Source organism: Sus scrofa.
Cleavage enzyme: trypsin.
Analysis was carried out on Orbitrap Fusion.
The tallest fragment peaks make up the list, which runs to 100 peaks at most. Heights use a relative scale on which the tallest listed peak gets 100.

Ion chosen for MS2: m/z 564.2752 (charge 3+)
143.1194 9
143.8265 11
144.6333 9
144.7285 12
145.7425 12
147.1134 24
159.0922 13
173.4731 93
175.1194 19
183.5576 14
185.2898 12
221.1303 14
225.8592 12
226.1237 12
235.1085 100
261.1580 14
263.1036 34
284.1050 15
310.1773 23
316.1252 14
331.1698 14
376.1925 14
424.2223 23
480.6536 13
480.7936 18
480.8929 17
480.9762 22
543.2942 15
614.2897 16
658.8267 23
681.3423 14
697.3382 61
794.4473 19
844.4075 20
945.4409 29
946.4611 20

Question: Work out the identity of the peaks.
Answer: y1 +K = 147.1134, y2 +Y = 310.1773, y3 +N = 424.2223, y5 +SW = 697.3382, y6 +F = 844.4075, y7 +T = 945.4409, b2 +DF = 263.1036, b3 +L = 376.1925, a2 = 235.1085, imm W = 159.0922

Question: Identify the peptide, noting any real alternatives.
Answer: DFLPSSVTFSWNYK (confidence 0.99)

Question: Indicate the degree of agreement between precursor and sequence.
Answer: The deviation from the calculated m/z of 564.2752 is -0.1 ppm.

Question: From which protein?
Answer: Ig mu chain C region (A0A8D0WBN2), residues 217 to 230; the same sequence is also encoded elsewhere (other genes: 26).

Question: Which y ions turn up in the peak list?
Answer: y1, y2, y3, y5, y6 and y7.